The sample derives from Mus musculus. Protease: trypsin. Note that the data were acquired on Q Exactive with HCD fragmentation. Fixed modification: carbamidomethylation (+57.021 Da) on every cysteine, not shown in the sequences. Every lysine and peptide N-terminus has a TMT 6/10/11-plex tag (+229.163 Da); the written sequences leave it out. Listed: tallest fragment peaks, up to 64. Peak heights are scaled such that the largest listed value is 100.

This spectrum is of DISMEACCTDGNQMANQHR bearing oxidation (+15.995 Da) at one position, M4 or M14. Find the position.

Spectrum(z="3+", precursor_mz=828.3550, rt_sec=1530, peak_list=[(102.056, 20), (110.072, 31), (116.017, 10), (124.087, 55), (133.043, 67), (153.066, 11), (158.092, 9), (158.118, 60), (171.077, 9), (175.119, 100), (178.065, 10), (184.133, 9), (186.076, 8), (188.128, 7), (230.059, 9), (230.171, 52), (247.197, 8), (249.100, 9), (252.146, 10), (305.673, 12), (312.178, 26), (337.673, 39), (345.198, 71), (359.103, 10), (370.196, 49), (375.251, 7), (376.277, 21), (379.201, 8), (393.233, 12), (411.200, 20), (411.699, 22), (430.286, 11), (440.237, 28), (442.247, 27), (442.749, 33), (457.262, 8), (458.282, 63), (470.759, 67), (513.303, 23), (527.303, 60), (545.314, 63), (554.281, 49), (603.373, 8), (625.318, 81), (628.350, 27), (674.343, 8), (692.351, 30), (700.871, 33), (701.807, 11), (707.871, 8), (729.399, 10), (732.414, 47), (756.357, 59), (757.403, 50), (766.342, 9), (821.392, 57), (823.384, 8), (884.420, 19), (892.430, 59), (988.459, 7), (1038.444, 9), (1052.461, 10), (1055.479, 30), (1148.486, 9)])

The answer is M4, corresponding to DISM(ox)EACCTDGNQMANQHR. The ions y6 at 756.357, b5 at 821.392 and b6 at 892.430 fit M4 and not M14.

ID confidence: very high
Marked peaks: 175.119 y1; 625.318 y5; 345.198 b1; 133.043 imm C(cam); 545.314 b3; 458.282 b2; 527.303 b3-18; 892.430 b6; 756.357 y6; 821.392 b5; 230.171 intact tag; 554.281 y4; 110.072 imm H; 1055.479 y9; 692.351 b4; 440.237 y3; 628.350 b4-64; 312.178 y2; 102.056 imm E; 884.420 y7; 430.286 a2; 1052.461 b7; 1148.486 b8-64; 158.092 y1-17; 674.343 b4-18; 988.459 b7-64